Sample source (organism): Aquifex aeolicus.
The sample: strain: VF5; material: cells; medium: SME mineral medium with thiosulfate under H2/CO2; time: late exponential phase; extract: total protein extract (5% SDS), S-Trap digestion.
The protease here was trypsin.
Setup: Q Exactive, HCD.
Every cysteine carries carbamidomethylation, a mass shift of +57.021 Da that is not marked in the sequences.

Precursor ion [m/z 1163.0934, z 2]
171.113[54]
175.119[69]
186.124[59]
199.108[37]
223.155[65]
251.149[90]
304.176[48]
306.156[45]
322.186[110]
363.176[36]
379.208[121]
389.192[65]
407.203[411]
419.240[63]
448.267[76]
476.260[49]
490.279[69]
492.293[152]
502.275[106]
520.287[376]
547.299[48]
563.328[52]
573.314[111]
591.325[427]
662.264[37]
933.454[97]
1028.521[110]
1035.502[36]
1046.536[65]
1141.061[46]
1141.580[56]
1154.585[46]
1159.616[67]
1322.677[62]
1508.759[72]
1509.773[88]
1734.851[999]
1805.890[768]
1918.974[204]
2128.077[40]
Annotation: a2 (171.113) | y1 (175.119) | b2 (199.108) | int(HI-CO) (223.155) | int(HI) (251.149) | y2-H2O (304.176) | int(PAH) (306.156) | y2 (322.186) | a4 (379.208) | b4-H2O (389.192) | b4 (407.203) | int(PAHI) (419.240) | int(PAHIA) (490.279) | a5 (492.293) | b5-H2O (502.275) | b5 (520.287) | a6 (563.328) | b6-H2O (573.314) | b6 (591.325) | y7 (933.454) | y16++ (1028.521) | y8 (1046.536) | prec-NH3++ (1154.585) | y9 (1159.616) | y10 (1322.677) | y11 (1508.759) | y11 isotope (1509.773) | y13 (1734.851) | y14 (1805.890) | y15 (1918.974)
Rank 1: TPAHIAPEWYLLGYYEVFR
Confidence in the match: 0.99
Mods: none | Formula: C114H157N25O28 | Cleavages seen: 12 of 18 | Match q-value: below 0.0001 | Protein match: Cytochrome b (petB, O66459) | Protein positions: 289-307 | Taxon: Aquifex aeolicus | Observed mass: 2324.172 Da | Residues the ladder does not order: T1-P2, P7-E8, G13-V17